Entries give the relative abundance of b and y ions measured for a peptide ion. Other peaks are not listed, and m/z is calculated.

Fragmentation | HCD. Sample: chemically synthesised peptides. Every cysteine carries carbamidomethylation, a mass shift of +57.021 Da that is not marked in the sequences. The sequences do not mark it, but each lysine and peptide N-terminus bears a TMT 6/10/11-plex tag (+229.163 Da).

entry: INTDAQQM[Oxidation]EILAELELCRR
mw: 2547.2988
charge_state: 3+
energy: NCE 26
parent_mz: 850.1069
m_z: [175.119, 302.671, 343.254, 423.734, 457.297, 523.774, 558.345, 580.316, 636.858, 673.372, 701.380, 744.409, 846.461, 872.468, 938.474, 1000.526, 1046.541, 1159.625, 1276.604]
int: [54, 38, 54, 31, 15, 8, 15, 8, 23, 100, 8, 46, 8, 77, 8, 31, 15, 8, 8]
label: ["y1", "y4^2", "b1", "y6^2", "b2", "y8^2", "b3", "y9^2", "y10^2", "b4", "y11^2", "b5", "y6", "b6", "y15^2", "b7", "y8", "y9", "b9"]

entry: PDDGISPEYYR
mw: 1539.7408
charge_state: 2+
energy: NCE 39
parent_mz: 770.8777
m_z: [175.119, 338.182, 442.250, 501.246, 557.277, 614.298, 814.414, 984.479, 1040.510, 1099.505, 1203.573, 1214.532, 1366.636]
int: [85, 12, 60, 55, 88, 32, 48, 100, 32, 32, 8, 6, 11]
label: ["y1", "y2", "b2", "y3", "b3", "b4", "b6", "y8", "b8", "y9", "b9", "y10", "b10"]

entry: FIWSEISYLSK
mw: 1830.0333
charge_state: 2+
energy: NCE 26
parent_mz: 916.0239
m_z: [376.276, 377.239, 463.308, 490.323, 576.392, 676.402, 739.455, 763.434, 826.487, 892.477, 939.571, 1005.561, 1068.614, 1092.593, 1155.646, 1255.656, 1341.725, 1368.740, 1454.809]
int: [100, 55, 52, 80, 36, 40, 19, 18, 55, 48, 40, 46, 27, 18, 45, 15, 89, 28, 71]
label: ["y1", "b1", "y2", "b2", "y3", "b3", "y4", "b4", "y5", "b5", "y6", "b6", "y7", "b7", "y8", "b8", "y9", "b9", "y10"]

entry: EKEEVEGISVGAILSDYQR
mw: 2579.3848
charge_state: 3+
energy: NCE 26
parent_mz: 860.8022
m_z: [175.119, 303.178, 358.739, 359.213, 423.260, 466.241, 487.782, 537.316, 581.268, 601.837, 604.817, 630.348, 668.300, 686.890, 730.406, 779.940, 781.384, 808.451, 843.969, 894.468, 900.511, 957.053, 965.505, 974.556, 1000.569, 1022.527, 1058.083, 1073.624, 1111.597, 1121.595, 1202.667, 1203.644, 1208.627, 1259.688, 1321.711, 1372.772, 1378.733, 1507.775, 1606.844]
int: [9, 2, 3, 5, 7, 36, 22, 18, 11, 51, 3, 47, 34, 100, 86, 68, 43, 55, 77, 27, 62, 33, 17, 3, 13, 89, 32, 4, 9, 25, 5, 7, 45, 4, 4, 5, 15, 5, 3]
label: ["y1", "y2", "b2^2", "b1", "b3^2", "y3", "b4^2", "b5^2", "y4", "b6^2", "y11^2", "b7^2", "y5", "b8^2", "b9^2", "b10^2", "y6", "b11^2", "b12^2", "y7", "b13^2", "b14^2", "y8", "b4", "b15^2", "y9", "b16^2", "b5", "y18^2", "y10", "b6", "b18^2", "y11", "b7", "y12", "b8", "y13", "y14", "y15"]

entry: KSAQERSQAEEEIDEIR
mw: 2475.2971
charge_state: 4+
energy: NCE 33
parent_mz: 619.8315
m_z: [175.119, 288.203, 294.218, 323.182, 337.734, 373.252, 386.905, 415.915, 417.246, 437.282, 458.602, 482.281, 501.803, 525.295, 532.273, 568.309, 611.323, 623.369, 645.357, 649.018, 687.360, 722.917, 730.374, 737.860, 768.069, 774.399, 787.439, 851.960, 866.411, 901.929, 903.442, 916.481, 945.445, 973.023, 1030.537, 1032.484, 1095.058, 1103.521]
int: [33, 100, 8, 1, 3, 5, 6, 3, 40, 6, 6, 4, 8, 21, 14, 22, 58, 5, 13, 12, 83, 1, 37, 3, 3, 51, 4, 5, 2, 1, 8, 13, 4, 2, 8, 3, 5, 2]
label: ["y1", "y2", "b1^2", "y5^2", "b2^2", "b3^2", "b6^3", "b7^3", "y3", "b4^2", "b8^3", "b9^3", "b5^2", "b10^3", "y4", "b11^3", "b12^3", "b7^2", "y5", "b13^3", "b14^3", "b9^2", "b15^3", "y12^2", "b16^3", "y6", "b10^2", "b11^2", "y14^2", "y15^2", "y7", "b12^2", "y16^2", "b13^2", "b14^2", "y8", "b15^2", "y9"]

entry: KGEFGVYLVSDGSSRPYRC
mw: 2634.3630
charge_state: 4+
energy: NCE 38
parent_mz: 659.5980
m_z: [179.048, 294.218, 298.136, 322.728, 335.150, 376.187, 387.250, 419.703, 460.784, 463.219, 489.295, 491.730, 498.213, 538.829, 549.243, 587.428, 592.759, 595.266, 620.361, 642.294, 676.903, 681.042, 698.836, 726.437, 767.747, 769.953, 780.367, 855.977, 858.412, 931.946, 977.582, 982.452, 1024.978, 1076.651, 1239.714]
int: [15, 5, 2, 2, 2, 1, 21, 2, 8, 1, 36, 100, 1, 64, 2, 3, 3, 23, 86, 7, 32, 3, 5, 7, 3, 1, 6, 1, 3, 2, 2, 2, 2, 3, 2]
label: ["y1", "b1^2", "y4^2", "b2^2", "y2", "y5^2", "b3^2", "y6^2", "b4^2", "y7^2", "b5^2", "y8^2", "y3", "b6^2", "y9^2", "b1", "y10^2", "y4", "b7^2", "y11^2", "b8^2", "b15^3", "y12^2", "b9^2", "b17^3", "b10^2", "y13^2", "b12^2", "y15^2", "y16^2", "b5", "y8", "y18^2", "b6", "b7"]

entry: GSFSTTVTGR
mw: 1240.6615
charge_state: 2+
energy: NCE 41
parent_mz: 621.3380
m_z: [175.119, 232.140, 333.188, 374.224, 521.292, 533.304, 608.324, 709.372, 721.384, 810.419, 868.452, 909.488, 955.484]
int: [100, 11, 9, 13, 26, 8, 35, 35, 26, 59, 11, 14, 10]
label: ["y1", "y2", "y3", "b2", "b3", "y5", "b4", "b5", "y7", "b6", "y8", "b7", "y9"]

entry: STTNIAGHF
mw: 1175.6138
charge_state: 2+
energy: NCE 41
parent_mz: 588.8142
m_z: [166.086, 303.145, 317.202, 360.167, 418.250, 519.298, 633.341, 746.425, 817.462, 874.483]
int: [2, 20, 6, 7, 6, 18, 100, 41, 38, 36]
label: ["y1", "y2", "b1", "y3", "b2", "b3", "b4", "b5", "b6", "b7"]

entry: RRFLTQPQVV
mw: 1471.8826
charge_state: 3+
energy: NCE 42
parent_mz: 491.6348
m_z: [118.086, 217.155, 271.690, 345.213, 386.271, 401.766, 452.290, 516.319, 564.846, 628.875, 1031.631]
int: [20, 10, 3, 7, 4, 4, 22, 100, 40, 27, 1]
label: ["y1", "y2", "b2^2", "y3", "b1", "b4^2", "b5^2", "b6^2", "b7^2", "b8^2", "b6"]

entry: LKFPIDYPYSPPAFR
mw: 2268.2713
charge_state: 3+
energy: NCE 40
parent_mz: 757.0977
m_z: [175.119, 294.169, 322.187, 343.254, 350.760, 393.224, 424.294, 472.820, 490.277, 529.362, 586.876, 668.407, 674.362, 700.512, 716.934, 798.466, 837.425, 841.982, 847.581, 934.478, 964.019, 1097.542, 1172.744, 1212.568, 1325.652, 1335.808, 1422.705, 1569.774]
int: [19, 3, 3, 14, 25, 2, 41, 6, 10, 12, 100, 16, 20, 13, 4, 2, 18, 1, 9, 36, 1, 36, 11, 7, 1, 1, 7, 2]
label: ["y1", "y5^2", "y2", "b1", "b2^2", "y3", "b3^2", "b4^2", "y4", "b5^2", "b6^2", "b7^2", "y6", "b2", "b8^2", "b9^2", "y7", "b10^2", "b3", "y8", "y14^2", "y9", "b6", "y10", "y11", "b7", "y12", "y13"]